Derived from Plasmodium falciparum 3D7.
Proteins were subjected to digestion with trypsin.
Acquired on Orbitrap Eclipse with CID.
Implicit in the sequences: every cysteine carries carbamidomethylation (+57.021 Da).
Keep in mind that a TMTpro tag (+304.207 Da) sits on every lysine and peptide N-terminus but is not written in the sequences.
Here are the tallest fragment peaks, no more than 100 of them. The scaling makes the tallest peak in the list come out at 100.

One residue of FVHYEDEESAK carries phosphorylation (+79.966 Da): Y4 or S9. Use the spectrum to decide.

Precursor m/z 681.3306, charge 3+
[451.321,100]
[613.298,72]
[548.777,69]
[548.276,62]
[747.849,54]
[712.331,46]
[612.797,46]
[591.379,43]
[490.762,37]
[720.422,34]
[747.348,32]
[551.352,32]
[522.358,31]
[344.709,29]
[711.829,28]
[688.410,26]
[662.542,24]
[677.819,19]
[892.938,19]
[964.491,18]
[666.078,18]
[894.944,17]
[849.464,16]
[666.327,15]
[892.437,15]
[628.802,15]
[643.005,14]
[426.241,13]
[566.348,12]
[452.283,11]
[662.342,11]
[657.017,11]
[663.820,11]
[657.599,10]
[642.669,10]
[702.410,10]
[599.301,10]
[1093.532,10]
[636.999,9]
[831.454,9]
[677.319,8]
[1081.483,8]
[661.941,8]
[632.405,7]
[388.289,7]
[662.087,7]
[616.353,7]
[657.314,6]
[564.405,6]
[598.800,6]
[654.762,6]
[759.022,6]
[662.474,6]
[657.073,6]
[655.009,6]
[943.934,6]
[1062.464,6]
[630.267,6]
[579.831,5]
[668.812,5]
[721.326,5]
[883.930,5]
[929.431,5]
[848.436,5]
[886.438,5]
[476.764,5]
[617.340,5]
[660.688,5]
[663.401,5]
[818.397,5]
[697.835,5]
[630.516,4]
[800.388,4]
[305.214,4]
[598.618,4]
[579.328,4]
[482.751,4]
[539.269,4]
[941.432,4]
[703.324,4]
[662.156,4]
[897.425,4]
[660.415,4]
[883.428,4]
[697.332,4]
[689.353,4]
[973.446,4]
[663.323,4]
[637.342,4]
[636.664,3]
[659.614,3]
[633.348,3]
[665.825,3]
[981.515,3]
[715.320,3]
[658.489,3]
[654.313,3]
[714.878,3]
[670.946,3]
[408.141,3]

The modified site is S9, giving FVHYEDEES[+79.9663]AK. For b5^2 at 490.762, b6^2 at 548.276 and b7^2 at 612.797, S9 gives a match and placement on Y4 gives none.

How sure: 0.99
Annotated peaks: 305.214 tag ion; 344.709 b3^2; 408.141 internal YED; 426.241 b4^2; 451.321 y1; 452.283 b1; 482.751 y6-H3PO4^2; 490.762 b5^2; 522.358 y2; 539.269 b6-H2O^2; 548.276 b6^2; 548.777 b6^2 isotope; 551.352 b2; 591.379 y3-H3PO4; 612.797 b7^2; 628.802 y8-H3PO4^2; 660.415 a3; 677.319 b8^2; 688.410 b3; 689.353 y3; 697.332 y9-H3PO4^2; 697.835 y9-H3PO4^2 isotope; 711.829 b9-H3PO4^2; 712.331 b9-H3PO4^2 isotope; 720.422 y4-H3PO4; 747.348 b10-H3PO4^2; 747.849 b10-H3PO4^2 isotope; 800.388 y4-H2O; 818.397 y4; 849.464 y5-H3PO4; 929.431 y5-H2O; 964.491 y6-H3PO4; 1062.464 y6; 1093.532 y7-H3PO4